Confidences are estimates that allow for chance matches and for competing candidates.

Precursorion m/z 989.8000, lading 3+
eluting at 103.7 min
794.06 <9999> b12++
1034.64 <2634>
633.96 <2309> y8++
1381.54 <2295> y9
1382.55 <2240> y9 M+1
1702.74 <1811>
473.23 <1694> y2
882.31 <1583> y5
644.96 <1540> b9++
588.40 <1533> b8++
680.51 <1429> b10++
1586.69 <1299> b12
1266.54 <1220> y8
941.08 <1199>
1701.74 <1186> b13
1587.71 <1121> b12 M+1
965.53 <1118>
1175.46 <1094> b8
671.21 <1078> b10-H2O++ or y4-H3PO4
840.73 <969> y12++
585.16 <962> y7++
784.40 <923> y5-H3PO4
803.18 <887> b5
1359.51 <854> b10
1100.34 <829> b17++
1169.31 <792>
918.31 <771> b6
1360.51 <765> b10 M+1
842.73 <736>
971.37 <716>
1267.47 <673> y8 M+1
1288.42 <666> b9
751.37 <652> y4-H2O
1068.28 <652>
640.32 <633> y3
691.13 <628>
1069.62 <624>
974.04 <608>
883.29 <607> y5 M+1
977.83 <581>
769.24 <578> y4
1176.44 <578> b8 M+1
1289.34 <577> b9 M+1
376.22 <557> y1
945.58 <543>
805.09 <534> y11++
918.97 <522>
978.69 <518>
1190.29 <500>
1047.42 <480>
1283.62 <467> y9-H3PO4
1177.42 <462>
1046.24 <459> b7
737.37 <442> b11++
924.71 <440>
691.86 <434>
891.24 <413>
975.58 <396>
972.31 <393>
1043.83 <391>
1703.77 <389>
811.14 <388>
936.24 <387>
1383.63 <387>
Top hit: (+229.16)-DEDDVDQELANIDPTWIES(+79.97)PK(+229.16)
Confidence: 99%
Modified residues: a TMT 6/10/11-plex tag on the N-terminus, phosphorylation on S19 and a TMT 6/10/11-plex tag on K21; Formula: C120[13C]8H198N27[15N]2O49P; Matched intensity: 71%; Bond coverage: 15 of 20; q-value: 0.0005; Protein: SRSF protein kinase 2 (SRPK2, P78362); Protein's organism: Homo sapiens

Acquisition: Biological source: Homo sapiens. Experimental condition: strain: HEK293T; material: cells; extract: phosphopeptide enrichment (Fe-NTA); fraction: 2. The proteins had been digested by trypsin. The instrument was Orbitrap Fusion Lumos, and the fragmentation method was CID. Fragments were measured at unit resolution, so match them within 0.5 m/z.